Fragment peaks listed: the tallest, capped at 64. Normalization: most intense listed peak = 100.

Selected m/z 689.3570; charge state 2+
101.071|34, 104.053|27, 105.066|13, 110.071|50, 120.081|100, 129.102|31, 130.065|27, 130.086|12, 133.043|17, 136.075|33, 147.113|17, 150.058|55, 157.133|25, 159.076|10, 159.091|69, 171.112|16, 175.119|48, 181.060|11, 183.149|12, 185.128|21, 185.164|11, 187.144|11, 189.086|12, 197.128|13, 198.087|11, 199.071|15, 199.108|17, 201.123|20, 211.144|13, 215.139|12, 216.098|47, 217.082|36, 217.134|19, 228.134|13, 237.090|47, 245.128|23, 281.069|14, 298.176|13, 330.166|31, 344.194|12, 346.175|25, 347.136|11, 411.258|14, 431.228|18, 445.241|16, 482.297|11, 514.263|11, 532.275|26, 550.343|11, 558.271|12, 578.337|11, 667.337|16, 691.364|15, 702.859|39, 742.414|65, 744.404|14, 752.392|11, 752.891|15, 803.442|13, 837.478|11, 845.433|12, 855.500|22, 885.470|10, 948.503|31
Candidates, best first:
* TPFVSPLLASQSM	secure
Mass error: -1.1 ppm | Backbone bonds with an ion: 8 of 12 | Precursor neutral mass: 1376.699 Da | Specificity: one end was not made by the enzyme
Peak annotations:
101.071  Imm-Q
104.053  Imm-M
120.081  Imm-F
150.058  y1
171.112  a2
199.108  b2
237.090  y2
298.176  internal-SPL
344.194  internal-PFV
346.175  b3
347.136  y3-18
411.258  internal-SPLL
431.228  internal-PFVS
445.241  b4
482.297  internal-PLLAS
514.263  b5-18
532.275  b5
742.414  b7
837.478  b8-18
855.500  b8

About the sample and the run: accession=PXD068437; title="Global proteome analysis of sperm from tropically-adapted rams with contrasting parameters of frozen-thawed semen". Organism(s): Ovis aries. Proteins were proteolysed with trypsin. Run on Q Exactive Plus.